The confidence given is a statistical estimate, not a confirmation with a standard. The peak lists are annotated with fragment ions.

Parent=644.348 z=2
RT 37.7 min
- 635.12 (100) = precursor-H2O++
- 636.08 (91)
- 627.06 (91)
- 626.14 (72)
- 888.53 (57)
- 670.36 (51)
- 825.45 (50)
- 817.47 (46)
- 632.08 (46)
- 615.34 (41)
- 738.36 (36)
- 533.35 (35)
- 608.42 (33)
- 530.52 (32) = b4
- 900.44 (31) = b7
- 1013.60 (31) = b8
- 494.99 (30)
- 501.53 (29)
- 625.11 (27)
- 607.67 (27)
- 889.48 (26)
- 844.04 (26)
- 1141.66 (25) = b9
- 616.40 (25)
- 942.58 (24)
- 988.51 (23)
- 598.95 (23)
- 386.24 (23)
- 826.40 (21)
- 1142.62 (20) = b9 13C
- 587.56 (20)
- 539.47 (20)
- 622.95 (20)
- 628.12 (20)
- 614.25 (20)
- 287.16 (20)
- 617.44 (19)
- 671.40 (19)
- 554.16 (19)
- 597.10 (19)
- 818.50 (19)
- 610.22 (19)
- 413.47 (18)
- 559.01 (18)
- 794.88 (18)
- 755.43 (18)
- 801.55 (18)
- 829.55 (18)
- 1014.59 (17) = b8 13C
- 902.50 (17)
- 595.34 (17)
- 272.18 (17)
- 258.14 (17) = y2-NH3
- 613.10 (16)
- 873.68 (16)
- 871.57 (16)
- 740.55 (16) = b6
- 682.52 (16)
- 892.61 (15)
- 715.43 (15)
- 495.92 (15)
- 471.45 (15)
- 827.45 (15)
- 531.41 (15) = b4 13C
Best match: RPEFLPC(cam)LQK
Conf.: probable
Competing matches: none in contention
Modifications: carbamidomethylation on C7 | Elemental formula: C58H94N16O15S | Theoretical neutral mass: 1286.6805 Da | Bond coverage: 5 of 9 | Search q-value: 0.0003 | From protein: Lanosterol synthase (Lss, P48450) | Protein's organism: Rattus norvegicus

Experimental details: Sample: Rattus norvegicus. Conditions of this sample: material: neonatal rat cardiomyocytes, membrane protein fraction. Enzyme used for proteolysis: trypsin. Analysis was carried out on Orbitrap Fusion Lumos. The fragment scans are low resolution (about ±0.5 m/z).